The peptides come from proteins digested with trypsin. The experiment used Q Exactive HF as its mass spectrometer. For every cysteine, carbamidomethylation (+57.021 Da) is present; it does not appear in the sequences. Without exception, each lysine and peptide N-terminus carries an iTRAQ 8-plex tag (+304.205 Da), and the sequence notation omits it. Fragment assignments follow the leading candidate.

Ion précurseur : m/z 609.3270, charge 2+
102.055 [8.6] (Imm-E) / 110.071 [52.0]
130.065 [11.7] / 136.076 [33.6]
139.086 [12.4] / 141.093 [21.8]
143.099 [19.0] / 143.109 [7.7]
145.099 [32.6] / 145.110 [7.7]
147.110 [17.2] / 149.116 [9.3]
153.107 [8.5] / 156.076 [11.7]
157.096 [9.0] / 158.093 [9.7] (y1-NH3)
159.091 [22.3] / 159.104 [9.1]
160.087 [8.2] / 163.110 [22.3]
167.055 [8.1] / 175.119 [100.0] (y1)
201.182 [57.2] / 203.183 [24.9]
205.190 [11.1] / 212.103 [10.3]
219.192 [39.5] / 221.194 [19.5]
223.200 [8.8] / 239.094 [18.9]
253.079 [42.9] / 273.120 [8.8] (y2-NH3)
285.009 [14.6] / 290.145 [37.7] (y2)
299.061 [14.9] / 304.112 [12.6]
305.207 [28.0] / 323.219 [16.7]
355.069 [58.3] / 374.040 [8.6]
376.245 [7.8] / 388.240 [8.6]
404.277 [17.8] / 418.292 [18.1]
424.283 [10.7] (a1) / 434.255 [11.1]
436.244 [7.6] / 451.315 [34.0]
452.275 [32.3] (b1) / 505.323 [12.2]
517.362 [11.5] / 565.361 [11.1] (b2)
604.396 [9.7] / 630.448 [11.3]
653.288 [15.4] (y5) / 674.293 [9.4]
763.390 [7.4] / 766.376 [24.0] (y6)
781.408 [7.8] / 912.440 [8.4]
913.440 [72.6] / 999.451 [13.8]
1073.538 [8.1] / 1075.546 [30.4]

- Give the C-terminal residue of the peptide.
  The residue is arginine (R).

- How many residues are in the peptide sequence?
  7 residues.

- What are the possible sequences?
  FISFEDR
Posterior probability: 95%

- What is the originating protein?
  Four and a half LIM domains protein 2 (C7M84_008844, A0A3R7P1C7), residues 516 to 522.